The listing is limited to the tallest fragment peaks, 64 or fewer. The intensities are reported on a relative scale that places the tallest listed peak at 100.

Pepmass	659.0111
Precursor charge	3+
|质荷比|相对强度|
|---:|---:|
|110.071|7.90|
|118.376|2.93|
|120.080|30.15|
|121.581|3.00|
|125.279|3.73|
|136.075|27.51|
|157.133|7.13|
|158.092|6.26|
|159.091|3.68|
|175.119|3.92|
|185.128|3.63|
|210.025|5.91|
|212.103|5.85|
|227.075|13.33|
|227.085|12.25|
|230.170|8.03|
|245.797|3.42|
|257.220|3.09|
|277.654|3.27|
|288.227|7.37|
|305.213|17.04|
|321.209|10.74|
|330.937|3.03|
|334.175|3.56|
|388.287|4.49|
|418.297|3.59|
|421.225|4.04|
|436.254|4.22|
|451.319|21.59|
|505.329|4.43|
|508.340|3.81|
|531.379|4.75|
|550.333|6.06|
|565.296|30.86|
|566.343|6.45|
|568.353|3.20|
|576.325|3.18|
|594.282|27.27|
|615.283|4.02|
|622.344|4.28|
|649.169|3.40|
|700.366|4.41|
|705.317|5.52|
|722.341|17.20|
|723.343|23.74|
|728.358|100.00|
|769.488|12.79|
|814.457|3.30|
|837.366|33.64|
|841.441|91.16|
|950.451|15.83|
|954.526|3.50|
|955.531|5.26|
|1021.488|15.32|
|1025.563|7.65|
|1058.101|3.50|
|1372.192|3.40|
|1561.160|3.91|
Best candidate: [TMTpro]-MEYLLALDQGTSSSR, high, 99%
Elemental formula: C78[13C]7H140N20[15N]2O29S
Calculated mass: 1974.0053 Da
Explained intensity: 61%
Backbone bonds with an ion: 10 of 14
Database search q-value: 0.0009
Residues the ladder does not order: G10-S14
Identified fragments:
728.36: b3+
841.44: b4+
837.37: y8+
565.30: b2+
136.08: imm Y
594.28: y6+
722.34: y7+
305.21: whole tag
950.45: y9+
1021.49: y10+
1025.56: b6+
157.13: int. LA-CO
158.09: y1-NH3+
705.32: y7-NH3+
700.37: a3+
436.25: b1+
175.12: y1+
185.13: int. LA
954.53: b5+

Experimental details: The digesting enzyme was trypsin. Measured on Orbitrap Exploris 480. Processing: isotope clusters collapsed and converted to charge 1; other peaks left as measured.